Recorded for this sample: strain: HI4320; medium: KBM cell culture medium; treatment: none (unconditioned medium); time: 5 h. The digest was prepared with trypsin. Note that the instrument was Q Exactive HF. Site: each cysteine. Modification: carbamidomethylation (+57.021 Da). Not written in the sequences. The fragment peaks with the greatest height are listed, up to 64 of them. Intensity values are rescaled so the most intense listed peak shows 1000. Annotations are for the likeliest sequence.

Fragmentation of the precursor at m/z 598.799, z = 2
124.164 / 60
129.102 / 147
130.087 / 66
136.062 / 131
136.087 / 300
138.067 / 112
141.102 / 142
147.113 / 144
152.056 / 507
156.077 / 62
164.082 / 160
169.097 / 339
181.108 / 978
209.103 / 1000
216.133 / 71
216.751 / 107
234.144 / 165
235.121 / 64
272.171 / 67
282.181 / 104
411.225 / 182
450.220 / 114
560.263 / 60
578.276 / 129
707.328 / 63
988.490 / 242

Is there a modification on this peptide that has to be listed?
No modifications to list.

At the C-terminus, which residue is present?
The residue is lysine (K).

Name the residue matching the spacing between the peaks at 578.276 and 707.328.
The spacing of 129.052 matches glutamate (E), whose residue mass is 129.043.

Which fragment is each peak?
147.113 -> y1; 234.144 -> y2; 450.220 -> y4; 578.276 -> y5; 707.328 -> y6; 988.490 -> y9; 209.103 -> b2; 129.102 -> y1-H2O; 130.087 -> y1-NH3; 216.133 -> y2-H2O; 560.263 -> y5-H2O; 181.108 -> a2; 141.102 -> internal-AP-CO; 169.097 -> internal-AP; 282.181 -> internal-PAI; 411.225 -> internal-PAIE

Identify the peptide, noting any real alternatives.
#1 HAPAIEQSESK 99%

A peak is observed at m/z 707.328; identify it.
The identity of the m/z 707.328 peak is y6: the last 6 residues (EQSESK), charge 1+.

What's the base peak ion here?
That's b2 at m/z 209.103, in other words the first 2 residues (HA), charge 1+.

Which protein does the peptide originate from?
Plasmid stability/partitioning protein (PMIP35, B1VJ76, Proteus mirabilis), residues 9 to 19.

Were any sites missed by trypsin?
It has none.